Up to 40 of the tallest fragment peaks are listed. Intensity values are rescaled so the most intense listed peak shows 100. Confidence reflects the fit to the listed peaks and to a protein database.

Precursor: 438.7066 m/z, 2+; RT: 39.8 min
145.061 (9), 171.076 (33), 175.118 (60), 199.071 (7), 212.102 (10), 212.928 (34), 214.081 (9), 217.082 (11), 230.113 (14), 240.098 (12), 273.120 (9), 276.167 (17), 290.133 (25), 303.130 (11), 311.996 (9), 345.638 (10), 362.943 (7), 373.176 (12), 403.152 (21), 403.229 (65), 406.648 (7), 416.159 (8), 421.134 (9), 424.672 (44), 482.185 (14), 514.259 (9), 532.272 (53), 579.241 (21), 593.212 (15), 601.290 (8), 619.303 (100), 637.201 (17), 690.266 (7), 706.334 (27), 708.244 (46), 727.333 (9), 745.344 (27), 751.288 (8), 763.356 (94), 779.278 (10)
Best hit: [Acetyl]-AGSSELDR, probability 99%
Elemental formula: C34H57N11O16
Error: +0.2 ppm
Share of listed intensity explained: 60%
Organism: Chlamydomonas reinhardtii
Order not shown by the fragments: L6-D7
Fragment ions: y1+ 175.118 | y3+ 403.229 | y4+ 532.272 | y5+ 619.303 | y6+ 706.334 | y7+ 763.356 | b2+ 171.076 | y2-NH3+ 273.120 | y4-H2O+ 514.259 | y5-H2O+ 601.290 | y7-H2O+ 745.344 | y7-H2O++ 373.176 | b3-H2O+ 240.098 | a3+ 230.113 | GS internal 145.061 | SE-H2O internal 199.071 | SE internal 217.082

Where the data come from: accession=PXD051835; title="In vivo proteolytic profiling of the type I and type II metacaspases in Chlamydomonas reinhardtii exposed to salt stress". The sample was sourced from Chlamydomonas reinhardtii. Cell lysis, protein N-termini and lysines butyrylated with light (wild type) or heavy 13C4 (mutant) NHS-butyrate, 1:1 mixing, ArgC-like trypsin digestion, SCX N-terminal peptide enrichment, methionine oxidation; nanoLC C18, Q Exactive HF DDA top-8. Peptides were generated by digestion with trypsin. Acquisition was done on Q Exactive HF.